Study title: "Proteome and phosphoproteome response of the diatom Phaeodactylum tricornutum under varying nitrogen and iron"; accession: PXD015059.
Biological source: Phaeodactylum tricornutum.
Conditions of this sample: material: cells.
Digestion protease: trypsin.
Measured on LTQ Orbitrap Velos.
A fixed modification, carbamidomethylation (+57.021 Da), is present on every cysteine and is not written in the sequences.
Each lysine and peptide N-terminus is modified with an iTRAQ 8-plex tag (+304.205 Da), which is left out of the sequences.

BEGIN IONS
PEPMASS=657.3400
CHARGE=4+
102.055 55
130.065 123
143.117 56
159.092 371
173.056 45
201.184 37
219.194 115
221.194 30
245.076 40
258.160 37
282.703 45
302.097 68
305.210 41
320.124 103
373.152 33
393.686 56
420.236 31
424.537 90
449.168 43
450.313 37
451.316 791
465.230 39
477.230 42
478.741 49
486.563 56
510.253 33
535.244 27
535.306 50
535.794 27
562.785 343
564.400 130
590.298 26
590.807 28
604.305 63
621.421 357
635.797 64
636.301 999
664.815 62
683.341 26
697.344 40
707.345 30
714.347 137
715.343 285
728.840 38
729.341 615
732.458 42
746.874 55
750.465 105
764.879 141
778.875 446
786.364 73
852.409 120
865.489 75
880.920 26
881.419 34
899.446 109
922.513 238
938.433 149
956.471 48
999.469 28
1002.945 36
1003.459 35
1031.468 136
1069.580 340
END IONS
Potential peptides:
- DDDHIGPAM(ox)WVFGDEGLK, probability 0.90
Modifications: oxidation on M9 | Molecular formula: C103[13C]14H176N28[15N]2O36S | Precursor mass error: +12.0 ppm | Matched intensity: 36% | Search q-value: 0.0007 | Source protein: Iron starvation induced protein (ISIP1, B7GA90) | Protein's organism: Phaeodactylum tricornutum
Peaks accounted for:
imm. E: 102.055
imm. W: 159.092
y2++: 282.703
GDE internal: 302.097
intact tag: 305.210
FGD internal: 320.124
GPAM(ox) internal: 373.152
b1+: 420.236
FGDE internal: 449.168
y1+: 451.316
y2+: 564.400
y3+: 621.421
y4-H2O+: 732.458
y4+: 750.465
y5+: 865.489
b13++: 881.419
y6+: 922.513
y7+: 1069.580